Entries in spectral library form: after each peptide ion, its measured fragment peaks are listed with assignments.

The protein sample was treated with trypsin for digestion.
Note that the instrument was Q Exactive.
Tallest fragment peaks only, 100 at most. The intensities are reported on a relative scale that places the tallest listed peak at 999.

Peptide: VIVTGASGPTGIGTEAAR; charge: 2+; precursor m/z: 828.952
120.08 192
129.07 65 int. GA
129.10 695
130.05 71
136.08 499
143.12 156 int. GI-28
147.08 69
159.08 166 int. TG
171.08 59
171.11 141 int. GI
173.09 77 int. EA-28
173.13 152 int. VT-28
175.12 328 y1
183.11 73 int. VT-18
185.09 75
185.16 846 a2
186.09 96
187.07 70
187.11 131
197.13 70
199.11 113 int. PT
200.10 100
200.14 75
201.09 87 int. EA
201.12 290 int. VT
212.10 95 int. TGA-18
213.09 106 int. TE-18
213.16 999 b2
215.14 77
216.10 134 int. GAS
217.08 135
226.12 144
227.10 100
228.13 125 int. GIG
230.11 196 int. TGA
231.10 64 int. TE
240.10 65
240.13 286 int. VTG-18
243.14 76
244.09 84
244.13 73
246.16 73 y2
256.13 56 int. GPT
258.15 134 int. VTG
267.21 55
272.17 55
283.14 61
284.16 56
286.14 113
297.12 59
299.14 86
300.12 105
301.19 102
311.17 67
312.23 142 b3
314.15 87
314.21 66 int. IVT
317.15 64 int. TGAS
317.19 216 y3
318.13 62
329.18 258 int. VTGA
339.20 61
353.22 84
354.18 74
357.21 65
372.19 56
398.20 69
416.21 57
426.24 57
428.25 83
442.26 102
446.24 63 y4
469.20 56
547.28 65 y5
599.32 62
604.30 550 y6
673.33 90
700.36 63 y7-17
717.39 133 y7
753.39 67
771.40 77
774.41 291 y8
820.40 81
821.40 82
870.46 64
875.45 101 y9
945.50 123
949.46 60
969.51 68
972.51 623 y10
1029.53 696 y11
1062.50 65
1063.51 77
1098.56 69 y12-18
1116.56 700 y12
1149.53 68
1187.59 235 y13
1244.62 452 y14
1345.67 383 y15
1444.75 150 y16
Posterior probability: 0.99

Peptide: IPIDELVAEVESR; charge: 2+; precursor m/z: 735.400
120.08 224
124.08 61
126.06 67
127.04 884
128.07 75
129.10 132
136.08 298
138.09 95
139.04 79
145.05 133
154.09 93
157.05 109
159.09 55
162.09 96
164.11 98
168.07 72
169.05 368
175.12 112 y1
183.15 772 a2
187.06 478
187.11 55
187.14 60
190.12 62
195.11 281
197.13 65
201.12 76
205.07 132
211.14 482 b2
215.14 109
221.13 80
227.10 92
229.07 297
229.12 101
243.13 75
245.08 61
247.08 88
255.16 69
262.15 276 y2
268.17 65
270.17 59
283.14 97
286.18 63
310.21 70
310.69 58
312.69 59
313.19 68
323.70 73
325.70 76
326.17 446 int. PID
330.71 77
336.71 71
338.71 66
344.22 60
347.22 54
358.16 163 int. IDE
381.23 60
381.73 61
385.24 82
390.25 72
392.24 59
392.75 63
394.24 77
427.22 55
428.26 55
432.78 54
439.26 63 b4
443.27 57
455.21 288 int. PIDE
475.30 99
490.26 175 y4
540.30 108 a5
560.35 59
568.29 194 b5
602.88 61
619.30 93 y5
645.41 203
654.41 64
667.38 57
680.43 83
687.43 62
687.93 999
690.34 486 y6
696.94 193
702.45 78
717.42 67
717.78 88
718.11 82
718.44 65
722.79 72
723.12 65
725.45 132
725.96 150
726.44 60
728.78 72
789.41 494 y7
902.49 292 y8
1031.54 243 y9
1146.56 552 y10
1259.65 264 y11
1356.70 89 y12
Posterior probability: 0.90

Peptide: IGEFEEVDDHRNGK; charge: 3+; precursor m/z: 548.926
120.08 684 F immonium
127.09 43
129.09 40
129.10 999 y1-18
130.09 172 y1-17
136.06 69
136.07 61
141.07 38
143.12 76 a2
147.11 267 y1
152.06 54
155.08 49
159.08 67
169.10 45
171.11 163 b2
171.15 161
173.09 48
175.12 141
183.11 46
185.09 42
185.16 75
186.09 68
187.07 250
187.14 48
197.13 81
199.11 61
201.09 56
201.12 72
203.10 122
213.09 50
215.14 54
217.08 45
218.48 209
225.12 49
226.15 166
227.10 143
229.12 42
230.08 64
231.10 293
232.14 271
241.08 57
243.13 48
248.16 216
249.12 276
259.09 46
277.12 325
278.15 43
300.16 138 b3
312.05 61
334.14 145 int. GEF
360.14 157
377.15 41
400.70 46
406.16 68 int. EFE
470.73 44 y8^2+
474.28 57 y4
483.24 156
552.24 43
574.29 150
577.74 57
611.34 594 y5
726.36 43 y6
766.34 56 y13^2+
800.39 213
824.36 44 y7-17
841.40 183 y7
937.43 45
940.46 172 y8
941.45 47
1069.50 74 y9
Posterior probability: 0.99

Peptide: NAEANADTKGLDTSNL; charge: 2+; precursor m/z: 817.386
120.08 41
129.10 422
136.08 129
141.07 160
141.10 59
147.11 39
155.08 47
157.06 37
158.09 549 a2
159.09 43 a2 13C
169.06 248 b2-17
169.10 63
171.08 40 int. TS-18
173.09 82 int. AE-28
173.13 46
175.12 80
183.08 61 int. AE-18
185.06 41
185.16 53
186.09 999 b2
186.12 45 int. KG
187.11 74
189.09 71 int. TS
199.07 41 int. DT-18
199.11 47
200.14 59
201.09 122 int. AE
201.12 65
202.08 147 int. SN
212.09 78
212.14 42 int. TK-18
213.09 53
217.08 143 int. DT
217.46 56
226.12 60
227.10 38
229.12 184 y2-17
230.08 41
230.15 80 int. TK
238.08 74
240.13 51
246.16 287
256.09 142
270.15 71
272.12 46 int. AEA
280.09 81
282.11 69
284.12 42
286.10 60 int. DTS-18
286.14 43 int. GLD
297.12 195 b3-18
298.10 221 b3-17
301.11 38 int. NAD
304.11 47 int. DTS
315.13 684 b3
315.17 37 y3-18
327.17 42
341.15 70
368.15 72 b4-18
369.14 58 b4-17
386.17 142 b4
387.19 45
402.16 57 int. NADT
414.23 37 int. KGLD
419.14 37
455.19 43
466.16 83
473.20 53
483.18 70 b5-17
497.27 41
500.21 41 b5
512.25 45
515.28 109
529.27 446
537.20 40
554.22 99 b6-17
571.24 89 b6
630.31 48
644.30 59
685.36 46
701.35 63 y7-18
714.37 38
717.34 41
743.37 68
800.38 48
802.40 37
815.39 52
847.46 57 y8
858.39 43
886.43 57
933.42 40
948.50 131 y9
972.43 65 b10
1063.52 81 y10
1118.52 43
1134.56 56 y11
1188.53 45
1189.53 60
1248.60 52 y12
1319.63 64 y13
Posterior probability: 0.99